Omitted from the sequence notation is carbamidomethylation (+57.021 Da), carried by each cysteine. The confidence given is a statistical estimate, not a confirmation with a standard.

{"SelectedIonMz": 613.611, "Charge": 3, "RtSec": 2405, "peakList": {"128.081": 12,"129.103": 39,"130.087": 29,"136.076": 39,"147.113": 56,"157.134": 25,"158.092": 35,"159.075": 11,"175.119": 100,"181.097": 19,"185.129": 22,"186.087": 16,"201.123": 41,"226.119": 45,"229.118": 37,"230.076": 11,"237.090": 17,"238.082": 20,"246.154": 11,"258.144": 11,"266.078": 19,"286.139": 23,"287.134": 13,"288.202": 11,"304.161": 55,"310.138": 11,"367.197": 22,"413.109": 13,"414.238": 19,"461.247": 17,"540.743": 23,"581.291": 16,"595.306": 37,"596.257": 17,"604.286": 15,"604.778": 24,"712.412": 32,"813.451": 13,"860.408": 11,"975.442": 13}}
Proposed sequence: NALASEDYGNDEDAARK, probability 60%; alternatively none of these, probability 40%
Precursor neutral mass: 1837.811 Da
Peak labels: y(1) = 147.11 | y(9) = 975.44 | b(2) = 186.09 | y(1)-H2O = 129.10 | y(1)-NH3 = 130.09 | a(2) = 158.09 | Y immonium = 136.08

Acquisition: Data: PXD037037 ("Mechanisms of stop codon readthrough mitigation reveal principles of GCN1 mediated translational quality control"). Organisms in this study: Caenorhabditis elegans and Homo sapiens. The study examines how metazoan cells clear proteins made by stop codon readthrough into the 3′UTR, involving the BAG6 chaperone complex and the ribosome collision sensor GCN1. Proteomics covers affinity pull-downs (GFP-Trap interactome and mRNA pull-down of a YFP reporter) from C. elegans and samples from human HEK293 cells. The digesting enzyme was trypsin. The instrument was Q Exactive HF, and the fragmentation method was HCD.